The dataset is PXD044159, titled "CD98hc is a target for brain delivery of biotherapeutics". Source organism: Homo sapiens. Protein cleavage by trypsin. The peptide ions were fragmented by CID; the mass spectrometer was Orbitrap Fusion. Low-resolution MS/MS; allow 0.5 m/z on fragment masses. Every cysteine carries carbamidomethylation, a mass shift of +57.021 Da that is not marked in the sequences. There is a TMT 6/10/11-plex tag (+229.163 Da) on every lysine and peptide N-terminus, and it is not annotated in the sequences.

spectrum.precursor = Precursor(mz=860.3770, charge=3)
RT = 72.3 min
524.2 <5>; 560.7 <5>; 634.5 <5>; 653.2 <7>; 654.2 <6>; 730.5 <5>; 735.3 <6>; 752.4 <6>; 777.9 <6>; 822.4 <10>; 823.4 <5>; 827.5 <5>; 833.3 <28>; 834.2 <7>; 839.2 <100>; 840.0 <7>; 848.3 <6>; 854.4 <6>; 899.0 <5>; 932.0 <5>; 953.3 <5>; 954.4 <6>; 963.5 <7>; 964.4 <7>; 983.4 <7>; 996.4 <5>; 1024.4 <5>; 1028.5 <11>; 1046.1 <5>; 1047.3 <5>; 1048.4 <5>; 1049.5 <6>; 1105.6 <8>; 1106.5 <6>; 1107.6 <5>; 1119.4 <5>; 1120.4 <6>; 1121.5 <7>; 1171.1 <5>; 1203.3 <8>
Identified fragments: {"524.2": "y3 +WYR", "653.2": "y4 +E", "1119.4": "y8", "777.9": "y12++", "822.4": "b5", "953.3": "b6 +M", "1024.4": "b7 +A", "899.0": "b14++", "963.5": "b15++ +E", "823.4": "b5 isotope"}
ID: TQYEAMASSNM(ox)HEAEEWYR as its M+1 isotope
Confidence: more likely than not, 75%
Precursor neutral mass: 2578.109 Da (M+1 peak)